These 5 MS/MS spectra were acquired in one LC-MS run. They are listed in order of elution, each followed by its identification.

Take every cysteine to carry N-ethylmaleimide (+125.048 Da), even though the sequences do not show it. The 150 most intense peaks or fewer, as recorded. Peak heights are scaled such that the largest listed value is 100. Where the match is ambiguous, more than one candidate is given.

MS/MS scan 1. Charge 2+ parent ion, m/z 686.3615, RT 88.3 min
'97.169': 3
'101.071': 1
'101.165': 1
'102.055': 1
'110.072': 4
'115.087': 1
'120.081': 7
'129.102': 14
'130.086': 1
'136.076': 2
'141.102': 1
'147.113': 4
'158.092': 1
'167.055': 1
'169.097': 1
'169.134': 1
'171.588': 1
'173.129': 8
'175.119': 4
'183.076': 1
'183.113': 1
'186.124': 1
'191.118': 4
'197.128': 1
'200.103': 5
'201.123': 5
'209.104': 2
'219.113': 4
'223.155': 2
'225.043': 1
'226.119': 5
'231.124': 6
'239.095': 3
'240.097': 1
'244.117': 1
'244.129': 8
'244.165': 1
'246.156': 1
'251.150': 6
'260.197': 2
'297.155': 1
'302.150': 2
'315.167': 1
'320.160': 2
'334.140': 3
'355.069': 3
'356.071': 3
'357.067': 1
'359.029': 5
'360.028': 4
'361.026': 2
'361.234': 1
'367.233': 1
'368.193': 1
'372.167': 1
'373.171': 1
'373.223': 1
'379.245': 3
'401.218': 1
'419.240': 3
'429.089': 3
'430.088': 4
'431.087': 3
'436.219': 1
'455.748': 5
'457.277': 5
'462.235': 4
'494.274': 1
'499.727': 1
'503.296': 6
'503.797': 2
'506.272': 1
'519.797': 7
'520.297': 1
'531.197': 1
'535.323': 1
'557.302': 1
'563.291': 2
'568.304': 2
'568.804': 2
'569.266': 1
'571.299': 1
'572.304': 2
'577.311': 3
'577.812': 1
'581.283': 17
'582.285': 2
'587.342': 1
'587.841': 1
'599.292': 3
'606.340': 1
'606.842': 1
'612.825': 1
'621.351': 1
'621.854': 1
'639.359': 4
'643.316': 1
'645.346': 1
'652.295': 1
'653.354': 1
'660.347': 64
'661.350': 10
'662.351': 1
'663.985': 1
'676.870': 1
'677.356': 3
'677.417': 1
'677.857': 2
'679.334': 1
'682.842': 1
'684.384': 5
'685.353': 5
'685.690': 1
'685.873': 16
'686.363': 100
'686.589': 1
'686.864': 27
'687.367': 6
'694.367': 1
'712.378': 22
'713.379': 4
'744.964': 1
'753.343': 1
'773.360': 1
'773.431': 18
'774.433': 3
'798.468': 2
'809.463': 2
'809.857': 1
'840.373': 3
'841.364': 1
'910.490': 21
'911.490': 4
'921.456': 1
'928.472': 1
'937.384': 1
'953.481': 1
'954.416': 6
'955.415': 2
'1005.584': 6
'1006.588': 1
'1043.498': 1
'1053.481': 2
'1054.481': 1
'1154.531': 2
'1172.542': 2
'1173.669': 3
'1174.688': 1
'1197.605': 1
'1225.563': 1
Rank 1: FADKHIPGSPFR, 0.99
Mods: none
Intensity explained: 65%
Measured neutral mass: 1370.708 Da
Fragment ions:
110.072 → immonium H
120.081 → immonium F
158.092 → y1-NH3
175.119 → y1
191.118 → a2
219.113 → b2
223.155 → internal HI-CO
244.129 → internal DK
251.150 → internal HI
315.167 → internal ADK
334.140 → b3
379.245 → internal KHI
419.240 → y3
455.748 → y8++
462.235 → b4
494.274 → internal DKHI
506.272 → y4
519.797 → y9++
520.297 → y9++ M+1
563.291 → y5
568.304 → y10-H2O++
568.804 → y10-H2O++ M+1
571.299 → a5
577.311 → y10++
577.812 → y10++ M+1
581.283 → b5-H2O
582.285 → b5-H2O M+1
599.292 → b5
612.825 → y11++
643.316 → y6-NH3
660.347 → y6
661.350 → y6 M+1
662.351 → y6 M+2
677.356 → prec-H2O++
677.857 → prec-H2O++ M+1
684.384 → a6
686.363 → prec++
686.864 → prec++ M+1
687.367 → prec++ M+2
694.367 → b6-H2O
712.378 → b6
713.379 → b6 M+1
773.431 → y7
774.433 → y7 M+1
910.490 → y8
911.490 → y8 M+1
953.481 → b9
1197.605 → b11

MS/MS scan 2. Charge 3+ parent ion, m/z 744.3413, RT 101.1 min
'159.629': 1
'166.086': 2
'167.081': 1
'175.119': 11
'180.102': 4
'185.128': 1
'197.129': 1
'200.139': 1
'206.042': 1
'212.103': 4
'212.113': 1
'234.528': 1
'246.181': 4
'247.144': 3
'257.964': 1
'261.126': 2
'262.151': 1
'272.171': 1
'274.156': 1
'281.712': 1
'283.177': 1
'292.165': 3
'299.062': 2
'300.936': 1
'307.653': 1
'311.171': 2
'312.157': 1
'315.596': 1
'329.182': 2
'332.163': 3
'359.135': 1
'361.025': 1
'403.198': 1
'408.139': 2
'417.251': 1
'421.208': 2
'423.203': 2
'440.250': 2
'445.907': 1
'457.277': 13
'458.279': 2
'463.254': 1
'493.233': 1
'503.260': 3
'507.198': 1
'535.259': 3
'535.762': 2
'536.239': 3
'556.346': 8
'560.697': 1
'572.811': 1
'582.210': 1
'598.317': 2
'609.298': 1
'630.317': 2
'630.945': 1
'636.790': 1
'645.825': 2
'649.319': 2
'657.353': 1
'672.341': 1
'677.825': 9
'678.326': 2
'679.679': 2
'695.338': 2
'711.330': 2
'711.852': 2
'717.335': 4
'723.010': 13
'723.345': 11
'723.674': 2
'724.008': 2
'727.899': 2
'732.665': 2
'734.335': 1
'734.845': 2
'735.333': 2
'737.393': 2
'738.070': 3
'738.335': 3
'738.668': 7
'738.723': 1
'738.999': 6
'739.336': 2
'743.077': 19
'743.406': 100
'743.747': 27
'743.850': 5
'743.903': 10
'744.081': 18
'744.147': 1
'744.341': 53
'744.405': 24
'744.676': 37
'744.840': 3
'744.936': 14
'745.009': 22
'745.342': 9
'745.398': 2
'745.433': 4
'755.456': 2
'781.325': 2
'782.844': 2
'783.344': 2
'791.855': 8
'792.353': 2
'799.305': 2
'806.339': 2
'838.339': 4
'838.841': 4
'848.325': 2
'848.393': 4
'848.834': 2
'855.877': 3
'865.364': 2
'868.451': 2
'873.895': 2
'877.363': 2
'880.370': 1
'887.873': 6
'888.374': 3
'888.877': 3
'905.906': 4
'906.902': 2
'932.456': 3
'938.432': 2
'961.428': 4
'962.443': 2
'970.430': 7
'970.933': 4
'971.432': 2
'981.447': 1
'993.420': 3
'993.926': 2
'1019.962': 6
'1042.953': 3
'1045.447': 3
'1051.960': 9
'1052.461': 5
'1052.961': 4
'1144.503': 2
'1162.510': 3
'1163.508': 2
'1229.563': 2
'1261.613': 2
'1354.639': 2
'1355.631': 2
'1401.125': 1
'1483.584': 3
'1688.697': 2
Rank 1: KYEDICPSTHNM[Oxidation]DVPNVK, 0.99
Mods: oxidation on M12
Intensity explained: 49%
Measured neutral mass: 2230.002 Da
Fragment ions:
197.129 → internal VP
212.103 → internal PN
246.181 → y2
274.156 → b2-H2O
292.165 → b2
311.171 → internal VPN
312.157 → internal DVP
403.198 → b3-H2O
408.139 → internal YED
421.208 → b3
440.250 → y4-NH3
457.277 → y4
458.279 → y4 M+1
503.260 → y9-CH4SO++
535.259 → y9++
535.762 → y9++ M+1
536.239 → b4
556.346 → y5
645.825 → y12-CH4SO++
649.319 → b5
677.825 → y12++
678.326 → y12++ M+1
723.010 → prec-CH4SO+++
723.345 → prec-CH4SO+++ M+1
723.674 → prec-CH4SO+++ M+2
724.008 → prec-CH4SO+++ M+3
738.335 → prec-H2O+++
738.668 → prec-NH3+++
738.999 → prec-NH3+++ M+1
739.336 → prec-NH3+++ M+2
744.341 → prec+++
744.676 → prec+++ M+1
745.009 → prec+++ M+2
745.342 → prec+++ M+3
782.844 → y13-H2O++
783.344 → y13-NH3++
791.855 → y13++
792.353 → y13++ M+1
838.339 → b13++
838.841 → b13++ M+1
848.393 → y14++
868.451 → y8-CH4SO
887.873 → b14++
888.374 → b14++ M+1
888.877 → b14++ M+2
905.906 → y15++
932.456 → y8
938.432 → y16-CH4SO++
961.428 → y16-H2O++
970.430 → y16++
970.933 → y16++ M+1
971.432 → y16++ M+2
993.420 → b16++
993.926 → b16++ M+1
1019.962 → y17-CH4SO++
1042.953 → b17++
1051.960 → y17++
1052.461 → y17++ M+1
1052.961 → y17++ M+2
1144.503 → b9-H2O
1162.510 → b9
1163.508 → b9 M+1
1354.639 → y12
1355.631 → y12 M+1

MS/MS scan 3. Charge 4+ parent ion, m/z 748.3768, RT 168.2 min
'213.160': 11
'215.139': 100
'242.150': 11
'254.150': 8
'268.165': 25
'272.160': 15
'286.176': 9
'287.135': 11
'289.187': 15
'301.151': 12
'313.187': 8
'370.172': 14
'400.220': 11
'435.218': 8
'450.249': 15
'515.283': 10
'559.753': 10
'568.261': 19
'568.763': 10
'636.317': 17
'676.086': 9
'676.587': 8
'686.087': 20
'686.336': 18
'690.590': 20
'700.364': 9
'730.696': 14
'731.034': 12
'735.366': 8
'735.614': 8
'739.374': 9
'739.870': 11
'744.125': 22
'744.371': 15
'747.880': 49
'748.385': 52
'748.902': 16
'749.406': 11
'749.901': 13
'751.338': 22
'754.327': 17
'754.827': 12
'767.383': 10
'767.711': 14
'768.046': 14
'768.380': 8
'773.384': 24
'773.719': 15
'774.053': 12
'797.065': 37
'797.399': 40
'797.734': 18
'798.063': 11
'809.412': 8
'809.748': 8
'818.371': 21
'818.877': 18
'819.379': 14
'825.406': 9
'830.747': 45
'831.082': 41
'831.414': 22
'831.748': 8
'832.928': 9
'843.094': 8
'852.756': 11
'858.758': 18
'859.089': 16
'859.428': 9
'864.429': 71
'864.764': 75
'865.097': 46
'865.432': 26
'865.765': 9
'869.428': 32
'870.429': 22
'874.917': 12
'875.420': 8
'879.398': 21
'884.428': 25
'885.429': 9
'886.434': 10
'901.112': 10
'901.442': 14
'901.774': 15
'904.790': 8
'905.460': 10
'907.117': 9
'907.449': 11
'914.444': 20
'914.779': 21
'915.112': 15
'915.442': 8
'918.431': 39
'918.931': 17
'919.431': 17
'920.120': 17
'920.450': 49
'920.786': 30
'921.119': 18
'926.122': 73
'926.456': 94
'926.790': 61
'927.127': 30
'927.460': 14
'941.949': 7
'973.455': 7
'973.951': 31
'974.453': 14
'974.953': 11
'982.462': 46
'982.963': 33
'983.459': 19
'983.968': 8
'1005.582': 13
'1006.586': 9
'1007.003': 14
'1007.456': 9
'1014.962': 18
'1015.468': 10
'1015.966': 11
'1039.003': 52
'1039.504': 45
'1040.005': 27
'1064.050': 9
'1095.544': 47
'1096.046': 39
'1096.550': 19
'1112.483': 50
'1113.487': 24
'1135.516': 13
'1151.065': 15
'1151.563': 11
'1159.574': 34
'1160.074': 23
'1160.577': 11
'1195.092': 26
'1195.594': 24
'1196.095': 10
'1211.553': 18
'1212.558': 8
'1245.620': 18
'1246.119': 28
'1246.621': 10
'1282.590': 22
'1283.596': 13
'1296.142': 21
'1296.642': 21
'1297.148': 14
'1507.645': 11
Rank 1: TLGQTTAQLIQSIKGEADQQQDADM[Oxidation]KR, 0.99
Mods: oxidation on M25
Intensity explained: 66%
Measured neutral mass: 2989.478 Da
Fragment ions:
215.139 → b2
242.150 → internal QL
254.150 → b3-H2O
272.160 → b3
287.135 → internal GQT
301.151 → internal TAQ
313.187 → internal AQL
400.220 → b4
450.249 → y3
559.753 → y9-NH3++
568.261 → y9++
568.763 → y9++ M+1
636.317 → y5
730.696 → y19+++
731.034 → y19+++ M+1
744.125 → prec-NH3++++
744.371 → prec-NH3++++ M+1
751.338 → y6
754.327 → y13++
754.827 → y13++ M+1
773.384 → y20+++
773.719 → y20+++ M+1
774.053 → y20+++ M+2
797.065 → y21+++
797.399 → y21+++ M+1
797.734 → y21+++ M+2
798.063 → y21+++ M+3
818.371 → y14++
818.877 → y14++ M+1
819.379 → y14++ M+2
830.747 → y22+++
831.082 → y22+++ M+1
831.414 → y22+++ M+2
831.748 → y22+++ M+3
864.429 → y23+++
864.764 → y23+++ M+1
865.097 → y23+++ M+2
865.432 → y23+++ M+3
874.917 → y15++
875.420 → y15++ M+1
879.398 → y7
886.434 → y16-CH4SO++
907.117 → y24+++
907.449 → y24+++ M+1
918.431 → y16++
918.931 → y16++ M+1
919.431 → y16++ M+2
926.122 → y25+++
926.456 → y25+++ M+1
926.790 → y25+++ M+2
927.127 → y25+++ M+3
973.455 → y17-H2O++
973.951 → y17-NH3++
974.453 → y17-NH3++ M+1
974.953 → y17-NH3++ M+2
982.462 → y17++
982.963 → y17++ M+1
983.459 → y17++ M+2
983.968 → y17++ M+3
1007.003 → y18-CH4SO++
1007.456 → y8
1039.003 → y18++
1039.504 → y18++ M+1
1040.005 → y18++ M+2
1095.544 → y19++
1096.046 → y19++ M+1
1096.550 → y19++ M+2
1135.516 → y9
1151.065 → y20-NH3++
1151.563 → y20-NH3++ M+1
1159.574 → y20++
1160.074 → y20++ M+1
1160.577 → y20++ M+2
1195.092 → y21++
1195.594 → y21++ M+1
1196.095 → y21++ M+2
1245.620 → y22++
1246.119 → y22++ M+1
1246.621 → y22++ M+2
1296.142 → y23++
1296.642 → y23++ M+1
1297.148 → y23++ M+2
1507.645 → y13

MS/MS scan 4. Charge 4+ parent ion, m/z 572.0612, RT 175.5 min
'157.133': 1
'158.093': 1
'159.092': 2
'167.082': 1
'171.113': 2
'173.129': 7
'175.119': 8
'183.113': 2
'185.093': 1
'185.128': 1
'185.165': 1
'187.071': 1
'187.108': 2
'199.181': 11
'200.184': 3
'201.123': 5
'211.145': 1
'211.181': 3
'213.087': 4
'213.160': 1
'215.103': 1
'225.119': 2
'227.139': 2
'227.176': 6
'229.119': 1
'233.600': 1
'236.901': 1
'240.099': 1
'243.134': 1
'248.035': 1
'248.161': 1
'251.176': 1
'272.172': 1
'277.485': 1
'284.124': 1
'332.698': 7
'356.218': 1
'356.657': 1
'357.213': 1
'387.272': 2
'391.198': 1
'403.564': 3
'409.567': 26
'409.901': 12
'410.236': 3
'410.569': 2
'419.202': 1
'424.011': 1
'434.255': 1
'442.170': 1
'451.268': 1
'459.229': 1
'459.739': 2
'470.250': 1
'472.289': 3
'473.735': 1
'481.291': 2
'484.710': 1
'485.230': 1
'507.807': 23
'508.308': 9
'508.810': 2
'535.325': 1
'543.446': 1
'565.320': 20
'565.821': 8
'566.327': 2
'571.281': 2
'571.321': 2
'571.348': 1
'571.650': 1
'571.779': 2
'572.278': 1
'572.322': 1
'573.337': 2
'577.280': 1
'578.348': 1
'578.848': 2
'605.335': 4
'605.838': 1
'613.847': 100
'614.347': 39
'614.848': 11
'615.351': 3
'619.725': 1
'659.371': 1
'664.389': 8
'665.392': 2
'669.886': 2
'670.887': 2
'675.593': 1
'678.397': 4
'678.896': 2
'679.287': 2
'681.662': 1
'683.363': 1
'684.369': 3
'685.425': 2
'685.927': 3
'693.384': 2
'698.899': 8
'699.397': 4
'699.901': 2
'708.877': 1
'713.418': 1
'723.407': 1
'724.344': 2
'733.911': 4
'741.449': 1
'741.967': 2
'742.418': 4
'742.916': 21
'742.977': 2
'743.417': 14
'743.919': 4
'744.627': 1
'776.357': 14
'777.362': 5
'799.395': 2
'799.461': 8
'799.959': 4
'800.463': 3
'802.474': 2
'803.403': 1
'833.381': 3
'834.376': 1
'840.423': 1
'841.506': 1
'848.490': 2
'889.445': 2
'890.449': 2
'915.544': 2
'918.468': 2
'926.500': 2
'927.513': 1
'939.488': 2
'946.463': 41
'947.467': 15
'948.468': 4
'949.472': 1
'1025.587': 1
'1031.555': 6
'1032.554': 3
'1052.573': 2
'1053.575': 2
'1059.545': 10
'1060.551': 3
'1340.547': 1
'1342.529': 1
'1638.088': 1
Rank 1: FDREIDIGIPDATGRLEVLR, 0.99
Mods: none
Intensity explained: 64%
Measured neutral mass: 2284.216 Da
Fragment ions:
158.093 → y1-NH3
171.113 → internal IG
175.119 → y1
185.093 → internal PD-CO
185.165 → internal VL-CO
187.071 → internal DA
201.123 → internal ID-CO
211.145 → internal IP
213.087 → internal PD
213.160 → internal VL
229.119 → internal ID
243.134 → internal EI
284.124 → internal PDA
387.272 → y3
409.567 → y11+++
409.901 → y11+++ M+1
410.236 → y11+++ M+2
410.569 → y11+++ M+3
419.202 → b3
472.289 → y8++
473.735 → b8++
507.807 → y9++
508.308 → y9++ M+1
508.810 → y9++ M+2
565.320 → y10++
565.821 → y10++ M+1
566.327 → y10++ M+2
605.335 → y11-NH3++
605.838 → y11-NH3++ M+1
613.847 → y11++
614.347 → y11++ M+1
614.848 → y11++ M+2
615.351 → y11++ M+3
698.899 → y13++
699.397 → y13++ M+1
699.901 → y13++ M+2
776.357 → b6
777.362 → b6 M+1
889.445 → b7
890.449 → b7 M+1
918.468 → a8
946.463 → b8
947.467 → b8 M+1
948.468 → b8 M+2
949.472 → b8 M+3
1031.555 → a9
1032.554 → a9 M+1
1059.545 → b9
1060.551 → b9 M+1

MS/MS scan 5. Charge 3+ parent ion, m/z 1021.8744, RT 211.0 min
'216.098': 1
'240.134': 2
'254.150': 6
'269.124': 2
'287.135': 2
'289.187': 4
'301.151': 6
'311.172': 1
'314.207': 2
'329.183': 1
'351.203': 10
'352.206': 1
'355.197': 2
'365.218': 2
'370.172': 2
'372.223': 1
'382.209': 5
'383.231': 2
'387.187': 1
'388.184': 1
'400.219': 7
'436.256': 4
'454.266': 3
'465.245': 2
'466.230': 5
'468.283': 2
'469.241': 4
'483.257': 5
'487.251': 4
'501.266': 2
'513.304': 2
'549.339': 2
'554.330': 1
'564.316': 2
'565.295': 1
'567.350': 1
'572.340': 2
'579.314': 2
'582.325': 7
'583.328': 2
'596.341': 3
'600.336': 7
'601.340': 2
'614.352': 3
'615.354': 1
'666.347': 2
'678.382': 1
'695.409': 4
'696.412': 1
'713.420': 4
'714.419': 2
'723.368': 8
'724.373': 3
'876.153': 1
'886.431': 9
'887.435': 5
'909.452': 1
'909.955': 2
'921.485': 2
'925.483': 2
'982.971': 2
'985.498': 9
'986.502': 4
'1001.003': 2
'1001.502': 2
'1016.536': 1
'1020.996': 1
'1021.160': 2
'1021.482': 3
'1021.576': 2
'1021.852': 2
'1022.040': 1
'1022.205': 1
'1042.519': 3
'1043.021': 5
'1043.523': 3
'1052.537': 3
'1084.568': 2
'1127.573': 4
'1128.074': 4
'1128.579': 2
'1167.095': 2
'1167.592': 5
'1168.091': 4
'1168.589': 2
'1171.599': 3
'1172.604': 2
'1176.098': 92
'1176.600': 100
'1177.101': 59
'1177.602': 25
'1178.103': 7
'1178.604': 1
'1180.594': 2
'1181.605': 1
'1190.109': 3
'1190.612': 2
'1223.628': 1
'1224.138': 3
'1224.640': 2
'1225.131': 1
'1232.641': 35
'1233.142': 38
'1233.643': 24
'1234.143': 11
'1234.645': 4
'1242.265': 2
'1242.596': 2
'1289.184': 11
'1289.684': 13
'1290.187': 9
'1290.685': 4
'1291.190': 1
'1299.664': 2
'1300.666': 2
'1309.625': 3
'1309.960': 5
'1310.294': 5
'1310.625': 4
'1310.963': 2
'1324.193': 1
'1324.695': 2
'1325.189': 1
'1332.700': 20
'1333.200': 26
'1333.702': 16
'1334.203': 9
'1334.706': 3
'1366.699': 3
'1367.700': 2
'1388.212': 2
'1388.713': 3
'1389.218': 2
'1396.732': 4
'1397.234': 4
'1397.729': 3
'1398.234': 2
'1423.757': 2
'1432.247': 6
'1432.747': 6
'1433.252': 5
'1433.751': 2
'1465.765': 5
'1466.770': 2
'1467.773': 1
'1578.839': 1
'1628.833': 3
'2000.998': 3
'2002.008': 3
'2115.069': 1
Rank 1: VTAQSIIPGILEREQEQSVVYGSIDFGK, 0.99
Mods: none
Intensity explained: 82%
Measured neutral mass: 3062.601 Da
Fragment ions:
216.098 → internal QS
254.150 → b3-H2O
269.124 → internal AQS-H2O
287.135 → internal AQS
301.151 → internal TAQ
311.172 → internal QSI-H2O
314.207 → internal SII
329.183 → internal QSI
351.203 → y3
352.206 → y3 M+1
372.223 → a4
382.209 → b4-H2O
388.184 → internal TAQS
400.219 → b4
466.230 → y4
469.241 → b5-H2O
487.251 → b5
572.340 → a6
579.314 → y5
582.325 → b6-H2O
583.328 → b6-H2O M+1
600.336 → b6
601.340 → b6 M+1
666.347 → y6
695.409 → b7-H2O
696.412 → b7-H2O M+1
713.420 → b7
714.419 → b7 M+1
723.368 → y7
724.373 → y7 M+1
886.431 → y8
887.435 → y8 M+1
985.498 → y9
986.502 → y9 M+1
1042.519 → y18++
1043.021 → y18++ M+1
1043.523 → y18++ M+2
1084.568 → y10
1127.573 → y20++
1128.074 → y20++ M+1
1128.579 → y20++ M+2
1167.095 → y21-H2O++
1167.592 → y21-NH3++
1168.091 → y21-NH3++ M+1
1168.589 → y21-NH3++ M+2
1171.599 → y11
1172.604 → y11 M+1
1176.098 → y21++
1176.600 → y21++ M+1
1177.101 → y21++ M+2
1177.602 → y21++ M+3
1223.628 → y22-H2O++
1224.138 → y22-NH3++
1224.640 → y22-NH3++ M+1
1225.131 → y22-NH3++ M+2
1232.641 → y22++
1233.142 → y22++ M+1
1233.643 → y22++ M+2
1234.143 → y22++ M+3
1289.184 → y23++
1289.684 → y23++ M+1
1290.187 → y23++ M+2
1290.685 → y23++ M+3
1299.664 → y12
1300.666 → y12 M+1
1332.700 → y24++
1333.200 → y24++ M+1
1333.702 → y24++ M+2
1334.203 → y24++ M+3
1388.212 → y25-NH3++
1388.713 → y25-NH3++ M+1
1389.218 → y25-NH3++ M+2
1396.732 → y25++
1397.234 → y25++ M+1
1397.729 → y25++ M+2
1398.234 → y25++ M+3
1432.247 → y26++
1432.747 → y26++ M+1
1433.252 → y26++ M+2
1433.751 → y26++ M+3

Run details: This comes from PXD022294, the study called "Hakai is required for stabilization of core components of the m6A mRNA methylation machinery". This sample is of Drosophila melanogaster origin. Recorded for this sample: strain: S2R+; material: cells; genotype: control knockdown (lacZ dsRNA). The protease here was trypsin. Instrument: Q Exactive Plus; fragmentation: HCD.